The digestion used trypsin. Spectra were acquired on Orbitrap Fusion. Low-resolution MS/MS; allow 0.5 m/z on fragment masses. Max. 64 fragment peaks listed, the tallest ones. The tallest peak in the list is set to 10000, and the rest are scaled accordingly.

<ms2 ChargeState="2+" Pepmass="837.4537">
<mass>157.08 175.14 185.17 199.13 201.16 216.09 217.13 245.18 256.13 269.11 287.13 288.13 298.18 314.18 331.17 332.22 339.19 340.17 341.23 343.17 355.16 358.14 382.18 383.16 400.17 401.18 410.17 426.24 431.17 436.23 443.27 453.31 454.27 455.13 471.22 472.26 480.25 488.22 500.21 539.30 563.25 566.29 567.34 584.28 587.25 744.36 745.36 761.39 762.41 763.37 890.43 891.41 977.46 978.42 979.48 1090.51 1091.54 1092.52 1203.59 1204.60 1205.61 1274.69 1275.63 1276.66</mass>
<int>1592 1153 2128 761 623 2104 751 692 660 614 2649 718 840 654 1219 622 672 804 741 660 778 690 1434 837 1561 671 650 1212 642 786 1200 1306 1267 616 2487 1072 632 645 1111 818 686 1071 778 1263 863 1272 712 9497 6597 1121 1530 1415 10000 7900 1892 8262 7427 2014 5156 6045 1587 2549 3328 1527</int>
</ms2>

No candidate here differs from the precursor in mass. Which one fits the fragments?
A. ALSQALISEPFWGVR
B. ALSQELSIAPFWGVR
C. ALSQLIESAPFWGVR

A fits best. Counting the matched b and y ions gives 13 for A, 7 for B and 7 for C.

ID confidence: 0.99
Ion assignments:
- y1, 175.14
- y3, 331.17
- y6, 761.39
- y7, 890.43
- y8, 977.46
- y9, 1090.51
- y10, 1203.59
- y11, 1274.69
- b2, 185.17
- b4, 400.17
- b5, 471.22
- b6, 584.28
- y2-H2O, 256.13
- y3-NH3, 314.18
- y4-NH3, 500.21
- y6-NH3, 744.36
- y8-H2O^2, 480.25
- b4-H2O, 382.18
- b5-H2O, 453.31
- b6-H2O, 566.29
- a5, 443.27
- a2 or y1-H2O, 157.08
- b5 13C, 472.26
- y8 13C, 978.42